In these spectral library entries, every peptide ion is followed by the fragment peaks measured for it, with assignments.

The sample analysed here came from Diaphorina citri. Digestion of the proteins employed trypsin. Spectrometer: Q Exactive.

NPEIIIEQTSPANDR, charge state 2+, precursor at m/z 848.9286
129.10,8 | 175.12,40 <y1> | 184.11,9 <a2>
191.31,4 | 195.08,31 <b2-NH3> | 199.18,4 <int. II-CO>
201.12,6 | 201.43,5 | 212.10,100 <b2>
226.12,6 | 227.10,23 <int. PE> | 227.17,5 <int. II>
228.13,4 | 243.13,6 <int. EI> | 251.78,4
282.11,5 | 290.15,8 <y2> | 306.11,14
307.09,5 | 323.14,18 <b3-H2O> | 324.12,37 <b3-NH3>
340.19,26 <int. PEI> | 341.15,85 <b3> | 377.18,5
404.19,8 <y3> | 409.21,8 | 426.23,10 <a4>
436.22,6 <b4-H2O> | 437.20,27 <b4-NH3> | 453.27,19 <int. PEII>
454.23,76 <b4> | 463.64,5 | 495.76,7
521.29,6 | 522.30,10 | 539.32,8 <a5>
550.29,24 <b5-NH3> | 555.25,9 <y5-NH3> | 567.31,45 <b5>
572.28,47 <y5> | 659.31,38 <y6> | 676.83,11
677.34,14 | 680.40,14 <b6> | 696.37,8
724.83,8 | 760.36,33 <y7> | 839.39,7
840.41,10 <p-NH3++> | 870.41,6 <y8-H2O> | 871.40,8 <y8-NH3>
888.42,50 <y8> | 991.69,7 | 999.45,10 <y9-H2O>
1000.43,9 <y9-NH3> | 1017.46,83 <y9> | 1113.51,7 <y10-NH3>
1130.54,93 <y10> | 1225.61,8 <y11-H2O> | 1226.63,8
1243.63,88 <y11> | 1356.72,21 <y12> | 1357.72,23 <y12 iso1>
1552.65,7
Estimated confidence: confident